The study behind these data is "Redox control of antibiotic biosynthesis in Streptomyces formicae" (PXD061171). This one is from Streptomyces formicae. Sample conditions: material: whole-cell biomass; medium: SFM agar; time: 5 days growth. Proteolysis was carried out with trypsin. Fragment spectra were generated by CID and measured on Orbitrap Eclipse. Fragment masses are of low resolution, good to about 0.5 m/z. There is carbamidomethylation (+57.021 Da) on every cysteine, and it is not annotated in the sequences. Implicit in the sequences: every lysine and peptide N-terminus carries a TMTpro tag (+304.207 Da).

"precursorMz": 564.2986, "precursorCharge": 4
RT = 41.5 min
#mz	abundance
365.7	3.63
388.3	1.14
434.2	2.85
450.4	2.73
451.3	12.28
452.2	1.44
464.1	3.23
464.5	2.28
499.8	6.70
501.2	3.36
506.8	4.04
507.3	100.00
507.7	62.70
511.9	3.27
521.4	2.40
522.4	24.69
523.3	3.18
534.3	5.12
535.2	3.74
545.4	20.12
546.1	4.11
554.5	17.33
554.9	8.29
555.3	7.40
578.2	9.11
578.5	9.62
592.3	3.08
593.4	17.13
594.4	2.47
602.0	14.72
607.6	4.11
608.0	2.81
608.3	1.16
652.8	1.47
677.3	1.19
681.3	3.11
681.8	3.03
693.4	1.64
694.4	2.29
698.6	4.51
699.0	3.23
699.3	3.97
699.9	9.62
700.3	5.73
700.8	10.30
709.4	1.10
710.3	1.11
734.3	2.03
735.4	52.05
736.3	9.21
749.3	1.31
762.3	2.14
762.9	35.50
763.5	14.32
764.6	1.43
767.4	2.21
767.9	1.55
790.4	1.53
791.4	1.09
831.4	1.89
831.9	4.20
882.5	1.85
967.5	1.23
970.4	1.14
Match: EEGDLRENGGYHAAK - 99%
Theoretical neutral mass: 2253.1635 Da; Precursor error: +0.8 ppm; Share of listed intensity explained: 54%; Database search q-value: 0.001; Source protein: Transcription elongation factor GreA (greA, A0A291QE87); Residues: 43-57; Organism: Streptomyces formicae; Neutral mass: 2253.165 Da; Residues whose order the peaks leave open: E2-D4, L5-Y11
Fragment matches: y(1) 451.3 | y(2) 522.4 | y(3) 593.4 | y(11)³⁺ 507.3 | b(1) 434.2 | b(4) 735.4 | b(11)²⁺ 762.9 | b(12)³⁺ 554.9 | b(13)³⁺ 578.5 | b(2)-H2O 545.4 | a(3) 592.3 | y(1) iso1 452.2 | y(2) iso1 523.3 | y(3) iso1 594.4 | b(4) iso1 736.3